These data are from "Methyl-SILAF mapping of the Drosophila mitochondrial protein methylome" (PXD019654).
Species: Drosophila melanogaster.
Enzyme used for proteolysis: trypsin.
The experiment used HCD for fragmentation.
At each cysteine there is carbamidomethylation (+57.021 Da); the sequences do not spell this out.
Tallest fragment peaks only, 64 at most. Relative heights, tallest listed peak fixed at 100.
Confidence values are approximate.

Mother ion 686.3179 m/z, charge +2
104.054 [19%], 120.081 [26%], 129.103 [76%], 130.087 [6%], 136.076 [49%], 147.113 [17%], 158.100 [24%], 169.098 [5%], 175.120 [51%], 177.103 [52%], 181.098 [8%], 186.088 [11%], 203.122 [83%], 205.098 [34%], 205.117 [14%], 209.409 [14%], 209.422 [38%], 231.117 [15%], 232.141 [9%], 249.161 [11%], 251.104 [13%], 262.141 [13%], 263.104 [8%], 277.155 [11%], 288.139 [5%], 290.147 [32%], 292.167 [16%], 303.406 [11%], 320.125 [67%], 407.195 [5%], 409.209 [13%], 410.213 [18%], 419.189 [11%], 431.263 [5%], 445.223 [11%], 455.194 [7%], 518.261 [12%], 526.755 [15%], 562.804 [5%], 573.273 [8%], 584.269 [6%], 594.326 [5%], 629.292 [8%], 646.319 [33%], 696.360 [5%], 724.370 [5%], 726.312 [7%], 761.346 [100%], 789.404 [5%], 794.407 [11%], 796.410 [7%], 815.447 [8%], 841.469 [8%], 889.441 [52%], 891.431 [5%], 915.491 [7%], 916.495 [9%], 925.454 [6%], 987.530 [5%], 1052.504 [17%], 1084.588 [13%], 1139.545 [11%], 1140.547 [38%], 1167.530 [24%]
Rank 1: GFDYKDQVEDR (0.99)
Modified residues: none | Chemical formula: C59H86N16O22 | Explained intensity: 51% | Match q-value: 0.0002 | Protein: NADH dehydrogenase [ubiquinone] 1 beta subcomplex subunit 11, mitochondrial (NP15.6, Q9V3L7) | Protein's organism: Drosophila melanogaster | Precursor neutral mass: 1370.621 Da | Cleavage: one end was not made by the enzyme
What each peak is:
175.120	y1
290.147	y2
419.189	y3
518.261	y4
646.319	y5
761.346	y6
889.441	y7
445.223	y7++
1052.504	y8
526.755	y8++
1167.530	y9
584.269	y9++
205.098	b2
320.125	b3
726.312	b6
629.292	y5-NH3
177.103	a2
263.104	int(FD)
292.167	int(YK)
407.195	int(DYK)
120.081	imm. F
136.076	imm. Y